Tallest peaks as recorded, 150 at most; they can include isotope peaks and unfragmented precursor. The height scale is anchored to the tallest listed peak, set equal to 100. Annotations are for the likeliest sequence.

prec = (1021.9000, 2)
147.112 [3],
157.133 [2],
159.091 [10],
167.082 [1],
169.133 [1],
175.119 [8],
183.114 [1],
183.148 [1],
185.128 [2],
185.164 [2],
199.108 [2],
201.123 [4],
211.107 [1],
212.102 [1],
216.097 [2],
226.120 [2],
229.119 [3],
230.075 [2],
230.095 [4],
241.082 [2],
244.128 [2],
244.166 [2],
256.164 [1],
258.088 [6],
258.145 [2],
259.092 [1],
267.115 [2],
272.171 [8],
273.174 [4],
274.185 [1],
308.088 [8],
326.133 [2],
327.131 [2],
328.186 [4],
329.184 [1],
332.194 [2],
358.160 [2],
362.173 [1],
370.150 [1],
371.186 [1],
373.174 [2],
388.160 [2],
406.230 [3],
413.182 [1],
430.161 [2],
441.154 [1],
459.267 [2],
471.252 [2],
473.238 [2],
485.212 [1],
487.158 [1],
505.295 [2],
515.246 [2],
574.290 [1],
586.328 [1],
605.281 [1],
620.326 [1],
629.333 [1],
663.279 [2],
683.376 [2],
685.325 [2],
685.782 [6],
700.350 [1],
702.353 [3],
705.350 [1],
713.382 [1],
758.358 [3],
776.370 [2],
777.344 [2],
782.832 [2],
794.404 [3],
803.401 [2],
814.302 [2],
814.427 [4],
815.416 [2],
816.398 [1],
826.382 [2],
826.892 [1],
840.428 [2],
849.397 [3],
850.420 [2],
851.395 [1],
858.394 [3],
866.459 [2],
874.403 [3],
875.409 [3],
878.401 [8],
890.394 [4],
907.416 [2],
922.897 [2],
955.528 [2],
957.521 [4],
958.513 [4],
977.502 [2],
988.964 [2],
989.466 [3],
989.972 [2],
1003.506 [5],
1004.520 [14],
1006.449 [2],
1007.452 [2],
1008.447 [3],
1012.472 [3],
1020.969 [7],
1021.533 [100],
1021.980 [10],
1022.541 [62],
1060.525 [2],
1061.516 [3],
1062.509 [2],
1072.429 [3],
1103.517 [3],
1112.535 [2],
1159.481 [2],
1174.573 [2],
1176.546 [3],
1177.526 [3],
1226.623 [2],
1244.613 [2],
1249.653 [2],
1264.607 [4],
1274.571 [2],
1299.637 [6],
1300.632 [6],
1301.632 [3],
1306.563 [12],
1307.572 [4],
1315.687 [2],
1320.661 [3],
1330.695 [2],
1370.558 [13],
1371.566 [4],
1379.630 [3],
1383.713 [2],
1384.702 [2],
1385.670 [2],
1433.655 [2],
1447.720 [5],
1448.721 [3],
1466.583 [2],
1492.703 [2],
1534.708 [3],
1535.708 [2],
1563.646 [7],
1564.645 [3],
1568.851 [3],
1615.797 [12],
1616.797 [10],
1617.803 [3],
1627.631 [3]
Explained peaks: 175.119 y1 +R, 1072.429 y9, 1370.558 y12 +PNS, 685.782 y12^2, 1627.631 y14 +PC[+57.0215], 230.075 b3 +GGD, 1306.563 y12-CH4SO, 1466.583 y13-CH4SO, 1563.646 y14-CH4SO, 159.091 W immonium, 1307.572 y12-CH4SO iso1, 1371.566 y12 iso1, 1564.645 y14-CH4SO iso1
Putative IDs:
  GGDWPC[+57.0215]PNSSC[+57.0215]GNM[+15.9949]NFAR [fairly high]
Elemental formula: C82H119N27O29S3 | Monoisotopic mass: 2041.7829 Da | Mass error: +1.2 ppm | Cleavages seen: 5 of 17

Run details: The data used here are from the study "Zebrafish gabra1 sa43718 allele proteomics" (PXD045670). Derived from Danio rerio. Recorded for this sample: material: whole brain homogenate. Protease used: trypsin. The peptides were measured on Q Exactive.